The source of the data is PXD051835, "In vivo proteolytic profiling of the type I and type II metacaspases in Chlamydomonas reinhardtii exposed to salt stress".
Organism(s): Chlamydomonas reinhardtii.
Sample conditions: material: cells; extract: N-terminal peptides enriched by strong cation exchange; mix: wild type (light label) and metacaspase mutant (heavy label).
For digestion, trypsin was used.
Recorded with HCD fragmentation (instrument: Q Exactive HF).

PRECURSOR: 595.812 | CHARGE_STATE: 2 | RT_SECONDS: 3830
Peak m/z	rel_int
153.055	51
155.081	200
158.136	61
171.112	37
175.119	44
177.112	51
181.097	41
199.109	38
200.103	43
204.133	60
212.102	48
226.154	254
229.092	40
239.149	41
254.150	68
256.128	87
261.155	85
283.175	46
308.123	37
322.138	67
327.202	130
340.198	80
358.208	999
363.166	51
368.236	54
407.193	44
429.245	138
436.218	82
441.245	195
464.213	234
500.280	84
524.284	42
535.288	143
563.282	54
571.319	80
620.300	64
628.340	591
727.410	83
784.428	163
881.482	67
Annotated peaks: 204.13 y2, 261.16 y3, 358.21 y4, 429.25 y5, 500.28 y6, 571.32 y7, 628.34 y8, 727.41 y9, 784.43 y10, 881.48 y11, 441.25 y11++, 407.19 b4, 464.21 b5, 563.28 b6, 620.30 b7, 340.20 y4-H2O, 181.10 a2, 436.22 a5, 535.29 a6, 155.08 int PG, 171.11 int PT-CO, 199.11 int PT, 200.10 int GAA, 212.10 int PGG, 254.15 int PGV, 256.13 int TPG
Peptide: [Gln->pyro-Glu]-QPTPGVGAAAPGGK (99%)
Mods: cyclisation to pyroglutamate on the N-terminus; Elemental formula: C52H83N15O17; Calculated monoisotopic mass: 1189.6091 Da; Precursor neutral mass: 1189.609 Da; Residues whose order the peaks leave open: Q1-T3, G13-K14